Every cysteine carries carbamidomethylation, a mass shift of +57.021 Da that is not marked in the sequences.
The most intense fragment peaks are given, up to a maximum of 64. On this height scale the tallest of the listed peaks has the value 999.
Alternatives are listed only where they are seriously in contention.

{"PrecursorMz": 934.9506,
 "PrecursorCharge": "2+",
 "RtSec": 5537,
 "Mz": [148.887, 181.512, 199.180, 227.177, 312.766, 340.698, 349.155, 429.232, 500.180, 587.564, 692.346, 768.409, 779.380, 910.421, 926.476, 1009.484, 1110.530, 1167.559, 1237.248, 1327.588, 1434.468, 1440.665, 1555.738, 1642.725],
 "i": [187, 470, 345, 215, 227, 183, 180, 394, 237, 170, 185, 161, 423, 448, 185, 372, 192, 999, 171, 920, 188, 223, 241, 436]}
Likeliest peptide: LLSDLCGTVMSTTDVEK
P(correct): 0.99
Theoretical neutral mass: 1867.8907 Da
Intensity explained: 66%
Bonds covered: 9 of 16
Observed mass: 1867.887 Da
Annotated peaks:
  692.346 y6
  779.380 y7
  910.421 y8
  1009.484 y9
  1110.530 y10
  1167.559 y11
  1327.588 y12
  1440.665 y13
  1642.725 y15
  227.177 b2
  429.232 b4
  199.180 a2

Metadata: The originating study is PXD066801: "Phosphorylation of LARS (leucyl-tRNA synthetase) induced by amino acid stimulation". The sample is from Homo sapiens. The study asks which post-translational modifications leucyl-tRNA synthetase (LARS) acquires when cells are stimulated with amino acids, linked to its lysosomal, mTORC1-activating role. FLAG-tagged LARS expressed in HEK293T cells was affinity-purified after 24 h amino acid starvation or after 1 h amino acid restimulation, and the LARS gel band was analysed for phosphorylation. Digestion enzyme: trypsin. These spectra were measured on Orbitrap Eclipse.